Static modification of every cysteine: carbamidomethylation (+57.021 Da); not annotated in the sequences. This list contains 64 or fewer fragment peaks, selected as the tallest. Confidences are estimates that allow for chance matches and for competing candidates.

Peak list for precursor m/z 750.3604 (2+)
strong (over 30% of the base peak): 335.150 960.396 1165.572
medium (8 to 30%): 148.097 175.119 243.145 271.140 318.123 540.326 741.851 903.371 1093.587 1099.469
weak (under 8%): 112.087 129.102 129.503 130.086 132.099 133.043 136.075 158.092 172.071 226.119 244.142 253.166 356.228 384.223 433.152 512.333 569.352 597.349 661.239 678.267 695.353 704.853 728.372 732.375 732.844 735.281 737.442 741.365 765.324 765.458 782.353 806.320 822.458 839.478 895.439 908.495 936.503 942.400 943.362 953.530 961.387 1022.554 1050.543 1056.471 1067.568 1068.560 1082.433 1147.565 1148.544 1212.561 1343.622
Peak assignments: y1 175.119 | y2 335.150 | y5 678.267 | y6 735.281 | y7 806.320 | y8 903.371 | y9 960.396 | b3 172.071 | b4 271.140 | b5 384.223 | b6 540.326 | b7 597.349 | b10 822.458 | b11 936.503 | b12 1050.543 | b13 1165.572 | y1-NH3 158.092 | y2-NH3 318.123 | y3-NH3 433.152 | y5-NH3 661.239 | y9-NH3 943.362 | y10-NH3 1099.469 | y11-NH3 1212.561 | b13-H2O 1147.565 | b13-NH3 1148.544 | a4 243.145 | a5 356.228 | a6 512.333 | a7 569.352 | a12 1022.554 | precursor-NH3++ 741.851 | int. GPA 226.119 | immonium R-NH3 112.087 | immonium C(cam) 133.043
Rank 1: GGGVIRGPAGNNDCR (firm)
Calculated mass: 1498.7059 Da | Cleavages seen: 12 of 14 | Protein match: Serine/arginine-rich splicing factor 1 (Srsf1, Q6PDM2) | Protein positions: 3-17 | Measured neutral mass: 1498.706 Da | Order not shown by the fragments: none

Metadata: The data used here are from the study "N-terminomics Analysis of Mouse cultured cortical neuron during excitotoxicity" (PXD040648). Sample species: Mus musculus. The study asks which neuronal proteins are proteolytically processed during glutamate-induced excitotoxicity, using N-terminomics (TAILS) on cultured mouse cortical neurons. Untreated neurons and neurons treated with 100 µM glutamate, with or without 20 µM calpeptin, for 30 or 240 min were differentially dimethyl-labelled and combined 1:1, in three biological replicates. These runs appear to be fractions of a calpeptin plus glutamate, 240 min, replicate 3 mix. The sample: strain: C57BL/6; material: primary cortical neurons (embryonic, 7 days in vitro); medium: neurobasal medium with B27; extract: N-terminal peptide enrichment (TAILS); fraction: fraction 1. Protease used: trypsin. Fragmentation by HCD; spectra measured on LTQ Orbitrap.